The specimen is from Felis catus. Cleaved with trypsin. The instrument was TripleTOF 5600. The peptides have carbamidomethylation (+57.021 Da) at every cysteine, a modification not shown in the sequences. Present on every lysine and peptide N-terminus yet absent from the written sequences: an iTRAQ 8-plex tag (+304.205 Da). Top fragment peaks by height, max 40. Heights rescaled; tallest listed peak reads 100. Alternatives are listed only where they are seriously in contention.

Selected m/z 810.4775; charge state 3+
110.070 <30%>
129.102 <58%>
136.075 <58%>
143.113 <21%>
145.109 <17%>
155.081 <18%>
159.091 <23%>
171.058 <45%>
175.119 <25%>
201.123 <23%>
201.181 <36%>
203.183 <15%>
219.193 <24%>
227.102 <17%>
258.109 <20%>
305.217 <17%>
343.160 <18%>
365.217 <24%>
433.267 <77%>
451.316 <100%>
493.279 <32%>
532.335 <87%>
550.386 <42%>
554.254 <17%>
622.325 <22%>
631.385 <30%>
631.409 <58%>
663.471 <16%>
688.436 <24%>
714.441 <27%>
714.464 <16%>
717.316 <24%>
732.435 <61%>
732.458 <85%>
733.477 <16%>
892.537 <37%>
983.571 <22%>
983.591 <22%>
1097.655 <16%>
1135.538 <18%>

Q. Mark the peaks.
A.
ion	m/z
int PG	155.081
int VT	201.123
int QE	258.109
int IND	343.160
int PPGL	365.217
b1	433.267
y1	451.316
int PPGLQ	493.279
b2	532.335
y2	550.386
b3	631.409
y3	663.471
b4-18	714.441
b4	732.458
y5	892.537
b7	983.591

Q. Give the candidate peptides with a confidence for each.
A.
* QVVTPPGLQEAINDLVK, 0.99